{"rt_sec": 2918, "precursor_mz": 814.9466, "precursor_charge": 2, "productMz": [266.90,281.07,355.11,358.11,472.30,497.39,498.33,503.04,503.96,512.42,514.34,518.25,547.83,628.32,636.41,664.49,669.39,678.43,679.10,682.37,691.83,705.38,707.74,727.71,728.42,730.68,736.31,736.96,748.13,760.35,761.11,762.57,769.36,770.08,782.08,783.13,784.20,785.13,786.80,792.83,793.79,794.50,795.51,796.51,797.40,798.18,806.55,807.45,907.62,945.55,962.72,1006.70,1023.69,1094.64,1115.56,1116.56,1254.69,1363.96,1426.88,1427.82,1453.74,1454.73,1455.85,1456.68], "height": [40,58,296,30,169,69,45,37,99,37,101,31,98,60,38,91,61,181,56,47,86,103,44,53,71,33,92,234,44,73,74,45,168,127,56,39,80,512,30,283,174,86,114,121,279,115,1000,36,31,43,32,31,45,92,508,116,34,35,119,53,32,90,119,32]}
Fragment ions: y6 = 705.38, y10 = 1115.56, y11^2+ = 636.41, b1 = 358.11, b2 = 514.34, b5 = 796.51, b7 = 1023.69, b8 = 1094.64, b8^2+ = 547.83, b10^2+ = 678.43, b11 = 1454.73, y4-NH3 = 518.25, y8-H2O^2+ = 472.30, y11-NH3 = 1254.69, b2-NH3 = 497.39, b6-NH3 = 907.62, b7-NH3 = 1006.70, y10 iso1 = 1116.56
Assignment: (+229.16)-QRPGQQVATC(+57.02)VR
Confidence in the match: almost certain, 99%
Molecular formula: C64[13C]4H118N23[15N]O20S
Monoisotopic mass: 1627.8779 Da
Intensity explained: 26%
Cleavages seen: 8 of 11
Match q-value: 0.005
Measured neutral mass: 1627.879 Da
Residues whose order the peaks leave open: P3-Q5, T9-C10

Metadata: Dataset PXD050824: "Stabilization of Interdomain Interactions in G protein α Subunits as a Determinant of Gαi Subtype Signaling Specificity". This sample is of Homo sapiens origin. Digestion was done with trypsin. Fragmentation by CID; spectra measured on Orbitrap Fusion. Low-resolution MS/MS; allow 0.5 m/z on fragment masses.